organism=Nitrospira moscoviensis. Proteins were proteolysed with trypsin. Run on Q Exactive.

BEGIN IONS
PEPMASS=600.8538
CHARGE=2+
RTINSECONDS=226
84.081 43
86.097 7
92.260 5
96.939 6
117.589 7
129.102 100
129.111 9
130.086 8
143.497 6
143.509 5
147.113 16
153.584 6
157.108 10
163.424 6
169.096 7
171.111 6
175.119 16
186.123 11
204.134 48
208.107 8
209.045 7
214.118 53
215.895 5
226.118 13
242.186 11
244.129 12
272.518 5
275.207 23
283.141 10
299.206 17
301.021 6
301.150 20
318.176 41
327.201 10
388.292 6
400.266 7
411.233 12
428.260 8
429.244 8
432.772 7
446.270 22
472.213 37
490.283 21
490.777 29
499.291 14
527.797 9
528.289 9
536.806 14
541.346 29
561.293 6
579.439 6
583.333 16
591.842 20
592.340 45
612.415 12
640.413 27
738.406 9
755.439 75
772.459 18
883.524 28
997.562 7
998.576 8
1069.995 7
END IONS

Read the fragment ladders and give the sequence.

Precursor: m/z 600.8538; charge: 2+; neutral mass: 1199.693 Da.

Reading the y ions from the C-terminus, with water plus a proton (19.018) as the start:
y1 147.113: +128.095 = K
y2 204.134: +57.021 = G
y3 318.176: +114.042 = N
y4 446.270: +128.094 = K
y5 561.293: +115.023 = D
Step from the last y ion to MH+: 639.41 = a gap, left open

b-ion ladder, read starting at the N-terminus, from a single proton (1.007):
b? 428.260: +427.253 = a gap, left open
b? 541.346: +113.086 = L/I
b? 640.413: +99.067 = V
b? 755.439: +115.026 = D
b? 883.524: +128.085 = K
Between the last b ion and the whole peptide (MH+ - H2O): 299.17 = a gap that could be L/I + W

What the steps support is <427.253>LVDKNGK; they leave the rest open. Mass does not tell L from I, so L stands for either.

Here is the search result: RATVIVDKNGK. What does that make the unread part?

RATV weighs 427.254, for the gap of 427.253.
The peptide's calculated mass is 1199.699 Da.

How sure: confident, 99%
Peak labels:
Imm-K-NH3	84.081
Imm-L/I	86.097
y1-H2O	129.102
y1-NH3	130.086
y1	147.113
y2-H2O	186.123
y2	204.134
internal DK	244.129
y3-NH3	301.150
y3	318.176
a4	400.266
b4-NH3	411.233
b4	428.260
y4-NH3	429.244
y4	446.270
b9-H2O++	490.283
b9-NH3++	490.777
b9++	499.291
b10++	527.797
b5	541.346
y5	561.293
precursor-H2O++	591.842
precursor-NH3++	592.340
a6	612.415
b6	640.413
b7-NH3	738.406
b7	755.439
b8	883.524